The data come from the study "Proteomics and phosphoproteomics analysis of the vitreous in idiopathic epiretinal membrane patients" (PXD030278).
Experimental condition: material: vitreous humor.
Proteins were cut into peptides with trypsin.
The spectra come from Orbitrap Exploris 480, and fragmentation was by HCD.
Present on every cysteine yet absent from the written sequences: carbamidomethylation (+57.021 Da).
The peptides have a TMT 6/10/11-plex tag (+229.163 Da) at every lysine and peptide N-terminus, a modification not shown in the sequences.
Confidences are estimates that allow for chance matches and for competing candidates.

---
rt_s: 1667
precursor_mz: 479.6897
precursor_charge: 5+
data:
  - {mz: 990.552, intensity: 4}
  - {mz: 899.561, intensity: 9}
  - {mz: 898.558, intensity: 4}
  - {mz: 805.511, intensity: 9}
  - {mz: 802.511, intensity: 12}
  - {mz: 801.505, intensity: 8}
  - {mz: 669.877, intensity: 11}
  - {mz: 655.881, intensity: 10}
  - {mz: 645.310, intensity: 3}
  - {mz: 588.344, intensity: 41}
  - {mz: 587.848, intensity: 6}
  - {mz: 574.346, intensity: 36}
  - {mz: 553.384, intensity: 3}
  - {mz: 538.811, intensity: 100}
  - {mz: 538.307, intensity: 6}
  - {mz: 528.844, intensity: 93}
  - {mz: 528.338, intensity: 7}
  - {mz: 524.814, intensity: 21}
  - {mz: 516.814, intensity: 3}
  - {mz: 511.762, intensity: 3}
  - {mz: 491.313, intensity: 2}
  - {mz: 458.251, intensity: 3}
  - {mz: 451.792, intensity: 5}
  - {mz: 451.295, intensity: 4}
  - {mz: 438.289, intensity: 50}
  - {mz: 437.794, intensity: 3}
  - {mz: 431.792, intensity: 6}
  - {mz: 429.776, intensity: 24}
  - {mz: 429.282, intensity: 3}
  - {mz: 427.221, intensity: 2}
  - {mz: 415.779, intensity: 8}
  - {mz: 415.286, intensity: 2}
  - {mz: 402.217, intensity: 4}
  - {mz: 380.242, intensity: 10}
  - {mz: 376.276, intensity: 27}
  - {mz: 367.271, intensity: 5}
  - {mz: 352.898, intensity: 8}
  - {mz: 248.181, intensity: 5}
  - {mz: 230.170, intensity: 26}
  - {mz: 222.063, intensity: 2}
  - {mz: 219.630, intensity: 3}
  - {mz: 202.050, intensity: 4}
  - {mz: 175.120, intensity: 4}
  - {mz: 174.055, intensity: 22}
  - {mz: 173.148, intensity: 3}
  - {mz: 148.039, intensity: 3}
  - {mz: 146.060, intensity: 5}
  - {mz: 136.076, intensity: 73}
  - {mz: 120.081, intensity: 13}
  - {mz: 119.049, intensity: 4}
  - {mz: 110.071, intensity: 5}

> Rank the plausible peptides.
GDKVW[Dioxidation]VYPPEKK
P(correct): 90%

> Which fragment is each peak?
538.811 [b5 2+], 528.844 [y5 2+], 136.076 [immonium Y], 588.344 [b6 2+], 376.276 [y1], 230.170 [whole tag], 429.776 [b4 2+], 669.877 [b7 2+], 380.242 [b3 2+], 352.898 [y5 3+], 431.792 [y3 2+], 367.271 [y2 2+], 402.217 [b2]

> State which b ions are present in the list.
b2, b3, b4, b5, b6 and b7.

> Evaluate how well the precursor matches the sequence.
Computed m/z 479.6899, giving -0.4 ppm error.